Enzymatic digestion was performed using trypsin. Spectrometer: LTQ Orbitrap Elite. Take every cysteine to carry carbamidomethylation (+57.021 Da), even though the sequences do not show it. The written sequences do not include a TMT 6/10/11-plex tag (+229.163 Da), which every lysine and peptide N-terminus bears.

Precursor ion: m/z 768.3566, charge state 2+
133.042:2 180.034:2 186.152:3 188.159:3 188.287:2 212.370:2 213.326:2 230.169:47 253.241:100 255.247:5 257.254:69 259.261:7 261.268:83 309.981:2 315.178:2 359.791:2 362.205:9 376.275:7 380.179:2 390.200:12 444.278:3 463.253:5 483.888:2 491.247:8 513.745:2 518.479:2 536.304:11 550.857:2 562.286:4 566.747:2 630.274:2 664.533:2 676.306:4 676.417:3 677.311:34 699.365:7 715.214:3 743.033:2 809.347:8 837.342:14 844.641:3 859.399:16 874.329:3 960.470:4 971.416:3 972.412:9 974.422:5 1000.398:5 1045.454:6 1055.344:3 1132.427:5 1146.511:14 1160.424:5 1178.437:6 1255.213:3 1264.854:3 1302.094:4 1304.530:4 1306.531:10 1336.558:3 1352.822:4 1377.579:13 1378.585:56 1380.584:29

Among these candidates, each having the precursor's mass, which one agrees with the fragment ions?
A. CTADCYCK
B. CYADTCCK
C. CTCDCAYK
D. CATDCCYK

A fits best. Counting the matched b and y ions gives 14 for A, 6 for B, 6 for C and 10 for D.

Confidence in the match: 0.99
Annotated peaks:
y(1) 376.275
y(2) 536.304
y(3) 699.365
y(4) 859.399
y(5) 974.422
y(6) 1045.454
y(7) 1146.511
b(1) 390.200
b(2) 491.247
b(3) 562.286
b(4) 677.311
b(5) 837.342
b(6) 1000.398
b(7) 1160.424
a(1) 362.205
a(2) 463.253
a(5) 809.347
a(6) 972.412
immonium C(cam) 133.042
intact tag 230.169